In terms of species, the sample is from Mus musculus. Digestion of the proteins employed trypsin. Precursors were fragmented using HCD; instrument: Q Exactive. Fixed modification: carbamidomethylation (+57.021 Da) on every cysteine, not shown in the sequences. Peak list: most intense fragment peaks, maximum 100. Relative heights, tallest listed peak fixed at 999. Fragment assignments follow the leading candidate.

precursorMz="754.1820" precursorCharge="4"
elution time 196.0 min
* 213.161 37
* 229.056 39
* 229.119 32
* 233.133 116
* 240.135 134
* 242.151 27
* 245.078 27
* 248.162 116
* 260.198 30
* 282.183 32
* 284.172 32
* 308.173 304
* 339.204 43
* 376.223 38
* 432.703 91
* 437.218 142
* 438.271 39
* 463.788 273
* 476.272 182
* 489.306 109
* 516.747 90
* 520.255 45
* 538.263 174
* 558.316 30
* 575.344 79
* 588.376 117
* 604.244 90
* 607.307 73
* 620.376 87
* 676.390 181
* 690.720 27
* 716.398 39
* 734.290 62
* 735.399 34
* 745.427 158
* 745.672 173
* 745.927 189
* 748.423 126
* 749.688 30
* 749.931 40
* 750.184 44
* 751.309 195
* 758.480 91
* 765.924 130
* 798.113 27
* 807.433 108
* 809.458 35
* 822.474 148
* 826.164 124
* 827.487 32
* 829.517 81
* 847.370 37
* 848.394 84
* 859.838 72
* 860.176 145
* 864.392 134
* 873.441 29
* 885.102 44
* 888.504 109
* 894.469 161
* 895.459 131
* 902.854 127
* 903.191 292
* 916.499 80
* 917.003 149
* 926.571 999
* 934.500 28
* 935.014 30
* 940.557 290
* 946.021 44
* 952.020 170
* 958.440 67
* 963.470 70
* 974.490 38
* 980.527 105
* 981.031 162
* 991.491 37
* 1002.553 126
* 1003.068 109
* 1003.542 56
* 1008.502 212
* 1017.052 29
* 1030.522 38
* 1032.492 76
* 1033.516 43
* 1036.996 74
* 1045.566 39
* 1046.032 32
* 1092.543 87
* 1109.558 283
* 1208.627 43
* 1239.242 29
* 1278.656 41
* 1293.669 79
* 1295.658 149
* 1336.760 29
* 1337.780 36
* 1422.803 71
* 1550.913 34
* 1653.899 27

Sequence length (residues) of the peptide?
Its length is 28 residues.

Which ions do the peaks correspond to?
int PAA = 240.135 | int AAV = 242.151 | y2 = 248.162 | b3 = 308.173 | int PAAV = 339.204 | y3 = 376.223 | b4 = 437.218 | int PAAVV = 438.271 | y9^2 = 463.788 | y4 = 489.306 | b5-H2O = 520.255 | b5 = 538.263 | y5 = 588.376 | y13^2 = 620.376 | b12^2 = 716.398 | parent-H2O^4 = 749.688 | parent-NH3^4 = 749.931 | parent-NH3^4 iso1 = 750.184 | y7 = 758.480 | b13^2 = 765.924 | b23^3 = 809.458 | b14^2 = 822.474 | y23^3 = 826.164 | y8 = 829.517 | y24^3 = 859.838 | y24^3 iso1 = 860.176 | y25^3 = 902.854 | y25^3 iso1 = 903.191 | b16^2 = 916.499 | b16^2 iso1 = 917.003 | y9 = 926.571 | y26^3 = 940.557 | b17^2 = 952.020 | b18^2 = 980.527 | b18^2 iso1 = 981.031

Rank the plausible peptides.
GHLETPIWIERVVIMGAGKPAAVVLQTK
Confidence in the match: very strong
Not ruled out: none in contention

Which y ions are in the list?
y2, y3, y4, y5, y7, y8, y9, y13, y23, y24, y25 and y26.